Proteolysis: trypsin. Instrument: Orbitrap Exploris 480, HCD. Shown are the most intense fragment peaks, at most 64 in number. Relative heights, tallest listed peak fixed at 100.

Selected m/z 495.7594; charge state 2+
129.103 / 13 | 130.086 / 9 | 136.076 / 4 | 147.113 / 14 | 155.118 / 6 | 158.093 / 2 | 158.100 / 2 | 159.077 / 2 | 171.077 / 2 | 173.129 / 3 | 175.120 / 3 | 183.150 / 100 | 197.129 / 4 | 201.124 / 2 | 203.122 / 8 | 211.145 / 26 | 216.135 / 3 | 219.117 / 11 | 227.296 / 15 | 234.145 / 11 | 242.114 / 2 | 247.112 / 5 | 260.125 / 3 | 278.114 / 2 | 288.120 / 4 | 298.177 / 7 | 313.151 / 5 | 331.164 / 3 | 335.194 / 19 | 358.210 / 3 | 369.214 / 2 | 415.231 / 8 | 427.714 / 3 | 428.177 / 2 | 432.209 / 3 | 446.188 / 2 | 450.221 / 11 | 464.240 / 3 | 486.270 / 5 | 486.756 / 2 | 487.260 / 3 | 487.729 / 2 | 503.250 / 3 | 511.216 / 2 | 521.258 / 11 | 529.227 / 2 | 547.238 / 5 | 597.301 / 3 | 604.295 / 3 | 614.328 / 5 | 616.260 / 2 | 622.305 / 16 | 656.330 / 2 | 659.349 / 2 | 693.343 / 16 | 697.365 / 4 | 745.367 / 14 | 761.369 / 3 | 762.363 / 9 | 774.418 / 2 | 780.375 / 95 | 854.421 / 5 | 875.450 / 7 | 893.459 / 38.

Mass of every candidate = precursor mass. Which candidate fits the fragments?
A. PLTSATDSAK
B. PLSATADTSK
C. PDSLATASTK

Selected: B, PLSATADTSK.

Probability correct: 99%
Annotated peaks:
129.103,y1-H2O+
130.086,y1-NH3+
147.113,y1+
159.077,int. SA
173.129,int. LS-CO
183.150,a2+
201.124,int. LS
211.145,b2+
216.135,y2-H2O+
234.145,y2+
242.114,int. SAT-H2O
260.125,int. SAT
288.120,int. TAD
298.177,b3+
331.164,int. SATA
335.194,y3+
369.214,b4+
432.209,y4-H2O+
450.221,y4+
486.756,precursor-H2O++
503.250,y5-H2O+
521.258,y5+
604.295,y6-H2O+
622.305,y6+
656.330,b7+
693.343,y7+
762.363,y8-H2O+
780.375,y8+
875.450,y9-H2O+
893.459,y9+